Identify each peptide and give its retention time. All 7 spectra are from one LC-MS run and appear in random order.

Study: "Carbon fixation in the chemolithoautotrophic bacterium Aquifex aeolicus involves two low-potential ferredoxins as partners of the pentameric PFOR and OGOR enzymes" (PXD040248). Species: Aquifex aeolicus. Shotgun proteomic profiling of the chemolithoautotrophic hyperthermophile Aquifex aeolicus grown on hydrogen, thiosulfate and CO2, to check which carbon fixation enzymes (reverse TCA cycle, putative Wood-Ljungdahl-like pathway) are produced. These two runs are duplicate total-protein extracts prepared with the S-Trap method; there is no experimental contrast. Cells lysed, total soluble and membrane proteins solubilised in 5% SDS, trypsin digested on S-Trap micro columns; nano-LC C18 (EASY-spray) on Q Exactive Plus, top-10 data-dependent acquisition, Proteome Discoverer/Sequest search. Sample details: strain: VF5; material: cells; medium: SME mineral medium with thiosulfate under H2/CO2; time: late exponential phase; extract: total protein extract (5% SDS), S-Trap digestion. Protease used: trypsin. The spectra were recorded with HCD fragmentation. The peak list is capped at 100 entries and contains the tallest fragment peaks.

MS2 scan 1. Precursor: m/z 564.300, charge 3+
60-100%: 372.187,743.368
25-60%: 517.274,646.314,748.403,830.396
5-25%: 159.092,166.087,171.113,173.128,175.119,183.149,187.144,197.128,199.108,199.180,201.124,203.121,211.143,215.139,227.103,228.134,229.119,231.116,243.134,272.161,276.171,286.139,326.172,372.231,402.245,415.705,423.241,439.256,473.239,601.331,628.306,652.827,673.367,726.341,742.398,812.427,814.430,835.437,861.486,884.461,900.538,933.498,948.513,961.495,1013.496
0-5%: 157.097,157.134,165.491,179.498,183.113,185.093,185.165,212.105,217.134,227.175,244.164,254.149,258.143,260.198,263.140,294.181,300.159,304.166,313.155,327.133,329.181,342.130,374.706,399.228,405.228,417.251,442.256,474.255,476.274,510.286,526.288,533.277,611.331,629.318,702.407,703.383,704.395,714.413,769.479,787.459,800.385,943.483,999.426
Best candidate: FKFPLDISPEDLNR - 99%
Fragment annotation: y6 = 743.368, y6++ = 372.187, y5 = 646.314, y7 = 830.396, y4 = 517.274, b6 = 748.403, int. IS = 201.124, y3 = 402.245, int. PLD = 326.172, y1 = 175.119, int. FPLD = 473.239, int. LD = 229.119, b3-H2O++ = 203.121, int. PE-CO = 199.108, int. PE = 227.103, y7++ = 415.705, b7 = 861.486, b2 = 276.171, int. IS-CO = 173.128, b3 = 423.241, y5-H2O = 628.306, int. PL = 211.143, b8 = 948.513, int. PL-CO = 183.149, y6-NH3 = 726.341, int. PLDI = 439.256, int. LN = 228.134, int. PLDIS = 526.288, int. PED = 342.130, int. SP = 185.093, int. IS-H2O = 183.113, y8 = 943.483, int. SP-CO = 157.097, b6++ = 374.706, b3-H2O = 405.228
RT (min): 130.3

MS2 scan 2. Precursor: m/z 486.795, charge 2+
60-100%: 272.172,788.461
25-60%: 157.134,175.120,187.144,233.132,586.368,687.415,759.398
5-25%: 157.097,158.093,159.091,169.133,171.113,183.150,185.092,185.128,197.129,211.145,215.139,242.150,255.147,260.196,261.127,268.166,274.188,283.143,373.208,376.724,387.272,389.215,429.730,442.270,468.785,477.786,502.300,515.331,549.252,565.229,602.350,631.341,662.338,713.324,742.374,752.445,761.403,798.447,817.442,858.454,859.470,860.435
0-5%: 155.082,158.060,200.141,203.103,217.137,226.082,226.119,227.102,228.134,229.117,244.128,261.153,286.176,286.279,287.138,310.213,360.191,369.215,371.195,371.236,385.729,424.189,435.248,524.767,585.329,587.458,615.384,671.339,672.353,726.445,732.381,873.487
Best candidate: ALTTAQLVR - 99%
Fragment annotation: y7 = 788.461, a2 = 157.134, y6 = 687.415, y5 = 586.368, y1 = 175.120, b2 = 185.128, y4 = 515.331, y2 = 274.188, y3 = 387.272, y1-NH3 = 158.093, y8-H2O++ = 442.270, prec-H2O++ = 477.786, b3-H2O = 268.166, b4-H2O = 369.215, y7-H2O++ = 385.729, b3 = 286.176
Apparently also in the isolation window: IPVLSEEGK [z=2] - b2 = 211.145, b3 = 310.213, y5 = 549.252, y6 = 662.338, y7 = 761.403, y8 = 858.454
RT (min): 58.3

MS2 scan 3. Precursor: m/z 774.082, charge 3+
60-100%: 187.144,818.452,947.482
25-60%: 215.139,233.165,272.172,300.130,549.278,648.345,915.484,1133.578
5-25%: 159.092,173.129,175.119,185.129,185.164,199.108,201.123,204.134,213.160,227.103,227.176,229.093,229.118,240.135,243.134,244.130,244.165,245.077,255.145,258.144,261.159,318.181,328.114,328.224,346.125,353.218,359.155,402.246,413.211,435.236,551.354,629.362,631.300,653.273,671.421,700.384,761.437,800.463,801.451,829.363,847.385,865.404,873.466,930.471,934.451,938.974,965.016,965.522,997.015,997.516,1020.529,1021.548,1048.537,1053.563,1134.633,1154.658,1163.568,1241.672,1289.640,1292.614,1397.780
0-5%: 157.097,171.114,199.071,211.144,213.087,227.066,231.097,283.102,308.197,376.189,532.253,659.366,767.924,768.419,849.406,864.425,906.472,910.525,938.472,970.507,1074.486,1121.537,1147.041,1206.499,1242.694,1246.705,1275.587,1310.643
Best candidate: TIIVPM[Oxidation]DHGVSSGPIEGIVNIR - 99%
Fragment annotation: a2 = 187.144, y18++ = 947.482, b2 = 215.139, y18-CH4SO++ = 915.484, b3 = 328.224, y6 = 671.421, y20++ = 1053.563, y19++ iso1 = 997.516, y1 = 175.119, y7 = 800.463, y19++ = 997.015, y19-CH4SO++ iso1 = 965.522, int. PM[Oxidation]DHGV = 653.273, y19-CH4SO++ = 965.016, y18-NH3++ = 938.974, int. GVS = 244.130, y14 = 1397.780, y11 = 1154.658, y3 = 402.246, b13 = 1310.643, y15++ iso1 = 768.419, y18-H2O++ = 938.472, y15++ = 767.924
RT (min): 128.5

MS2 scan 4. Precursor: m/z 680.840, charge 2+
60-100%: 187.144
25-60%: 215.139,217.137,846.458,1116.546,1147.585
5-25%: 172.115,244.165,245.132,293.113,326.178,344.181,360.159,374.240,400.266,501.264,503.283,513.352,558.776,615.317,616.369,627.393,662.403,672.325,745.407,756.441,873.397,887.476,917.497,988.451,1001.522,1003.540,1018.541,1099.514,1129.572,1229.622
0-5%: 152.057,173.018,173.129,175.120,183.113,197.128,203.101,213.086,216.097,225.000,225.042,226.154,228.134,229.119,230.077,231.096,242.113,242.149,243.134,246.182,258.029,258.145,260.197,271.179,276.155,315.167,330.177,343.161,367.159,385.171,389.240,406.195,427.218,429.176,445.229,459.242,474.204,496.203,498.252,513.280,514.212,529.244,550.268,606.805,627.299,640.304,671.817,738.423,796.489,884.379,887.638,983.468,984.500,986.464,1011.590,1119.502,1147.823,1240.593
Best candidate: MLDNMENLRPK - 99%
Fragment annotation: a2 = 217.137, y9 = 1116.546, y6 = 756.441, y8 = 1001.522, y5 = 627.393, y9++ = 558.776, b2 = 245.132, y7 = 887.476, b9-H2O = 1099.514, y2 = 244.165, prec-NH3++ = 672.325, y3 = 400.266, b3 = 360.159, y10++ = 615.317, y10 = 1229.622, y8++ = 501.264, y4 = 513.352, y8-NH3 = 984.500, int. LDN = 343.161, b4 = 474.204, y6-H2O = 738.423, y2-H2O = 226.154, y9-NH3++ = 550.268, int. ENLR = 513.280, y10-NH3++ = 606.805
Apparently also in the isolation window: TIETATEIEQVK [z=2] - b2 = 215.139, y2 = 246.182, b3 = 344.181, y3 = 374.240, b4 = 445.229, y4 = 503.283, y5 = 616.369, y6 = 745.407, y7 = 846.458, y8 = 917.497, y9 = 1018.541, y10 = 1147.585
RT (min): 71.5

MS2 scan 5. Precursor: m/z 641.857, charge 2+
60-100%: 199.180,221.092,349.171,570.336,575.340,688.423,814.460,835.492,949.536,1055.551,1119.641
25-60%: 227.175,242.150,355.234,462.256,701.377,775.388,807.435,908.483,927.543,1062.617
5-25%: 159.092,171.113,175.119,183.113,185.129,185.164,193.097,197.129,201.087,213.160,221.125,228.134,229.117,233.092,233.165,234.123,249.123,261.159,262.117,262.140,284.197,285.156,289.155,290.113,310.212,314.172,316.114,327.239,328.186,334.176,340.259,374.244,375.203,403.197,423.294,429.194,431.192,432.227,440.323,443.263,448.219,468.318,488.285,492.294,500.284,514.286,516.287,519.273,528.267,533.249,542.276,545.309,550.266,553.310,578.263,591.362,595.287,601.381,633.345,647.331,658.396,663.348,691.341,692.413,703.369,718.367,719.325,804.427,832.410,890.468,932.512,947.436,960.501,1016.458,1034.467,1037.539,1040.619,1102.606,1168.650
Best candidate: YGLNFILLSDK - 99%
Fragment annotation: y8 = 949.536, y6 = 688.423, y5 = 575.340, y7 = 835.492, y3 = 349.171, y10 = 1119.641, b2 = 221.092, y4 = 462.256, y9 = 1062.617, int. LNF = 375.203, y2 = 262.140, b3 = 334.176, int. LNFI = 488.285, a2 = 193.097, b5-NH3 = 578.263, int. FIL = 374.244, b4-NH3 = 431.192, y8-NH3 = 932.512, b4 = 448.219, b6-NH3 = 691.341, int. GLN = 285.156, prec-NH3++ = 633.345, b5 = 595.287, y10-NH3 = 1102.606, b7-NH3 = 804.427, int. GLNF = 432.227, int. ILL = 340.259
RT (min): 133.5

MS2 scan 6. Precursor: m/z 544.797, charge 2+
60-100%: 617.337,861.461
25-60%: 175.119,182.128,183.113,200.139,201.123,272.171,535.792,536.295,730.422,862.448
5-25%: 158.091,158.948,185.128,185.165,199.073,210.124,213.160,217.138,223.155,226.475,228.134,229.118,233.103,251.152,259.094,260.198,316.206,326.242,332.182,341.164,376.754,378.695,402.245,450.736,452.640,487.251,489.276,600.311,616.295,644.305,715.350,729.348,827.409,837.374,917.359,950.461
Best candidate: QVMIQSNLR - 99%
Fragment annotation: y7 = 861.461, y5 = 617.337, y6 = 730.422, a2 = 200.139, y1 = 175.119, prec-H2O++ iso1 = 536.295, prec-H2O++ = 535.792, b2-H2O = 210.124, y4 = 489.276, b2 = 228.134, b5 = 600.311, b3-H2O = 341.164, y3 = 402.245, y1-NH3 = 158.091
RT (min): 55.4

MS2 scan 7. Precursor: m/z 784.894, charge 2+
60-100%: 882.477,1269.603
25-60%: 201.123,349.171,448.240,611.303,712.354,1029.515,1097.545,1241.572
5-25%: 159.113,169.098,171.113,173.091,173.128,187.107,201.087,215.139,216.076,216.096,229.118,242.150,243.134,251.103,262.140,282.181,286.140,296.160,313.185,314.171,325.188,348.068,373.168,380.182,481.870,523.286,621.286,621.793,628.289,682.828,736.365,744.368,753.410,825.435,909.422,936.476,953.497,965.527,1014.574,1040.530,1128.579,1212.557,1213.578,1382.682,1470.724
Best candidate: VSLGDGSQITYVSDK - 99%
Fragment annotation: y12 = 1269.603, y3 = 349.171, y6 = 712.354, y10 = 1097.545, int. SL = 201.123, y4 = 448.240, y5 = 611.303, y11 = 1212.557, y13 = 1382.682, y7 = 825.435, y8 = 953.497, int. SL-CO = 173.128, b2 = 187.107, y9 = 1040.530, b3-H2O = 282.181, int. LGD = 286.140, int. LG = 171.113, y8-NH3 = 936.476, y2 = 262.140, int. QI = 242.150, a2 = 159.113, b2-H2O = 169.098, y13-H2O++ = 682.828, int. IT = 215.139, int. SQ = 216.096
Apparently also in the isolation window: EALQVM[Oxidation]PGGVNSPVR [z=2] - b2 = 201.087, b3 = 314.171, y9 = 882.477, y10 = 1029.515, y11 = 1128.579
RT (min): 88.3